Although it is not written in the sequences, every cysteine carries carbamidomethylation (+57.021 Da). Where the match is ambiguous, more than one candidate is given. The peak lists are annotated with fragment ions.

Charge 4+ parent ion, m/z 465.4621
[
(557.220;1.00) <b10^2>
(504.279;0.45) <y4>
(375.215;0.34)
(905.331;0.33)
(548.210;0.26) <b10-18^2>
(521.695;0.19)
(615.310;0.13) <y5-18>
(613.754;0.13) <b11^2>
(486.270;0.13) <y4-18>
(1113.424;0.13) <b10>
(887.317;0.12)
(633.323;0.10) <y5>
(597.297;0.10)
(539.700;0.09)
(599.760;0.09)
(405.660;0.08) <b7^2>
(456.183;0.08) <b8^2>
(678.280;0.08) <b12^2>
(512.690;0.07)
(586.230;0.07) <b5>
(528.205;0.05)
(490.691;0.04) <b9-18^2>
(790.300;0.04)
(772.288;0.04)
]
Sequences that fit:
#1 AHDFDSHTSDLEEISR | highly likely, 90%
Mods: none | Calculated monoisotopic mass: 1857.8129 Da | Error: +3.4 ppm | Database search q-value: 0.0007 | Neutral mass: 1857.819 Da | Specificity: one end was not made by the enzyme | Residues the ladder does not order: A1-D5, S6-H7, S9-D10, E13-R16

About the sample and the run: The specimen is from Arabidopsis thaliana. Digested with trypsin. Acquisition instrument: Q Exactive.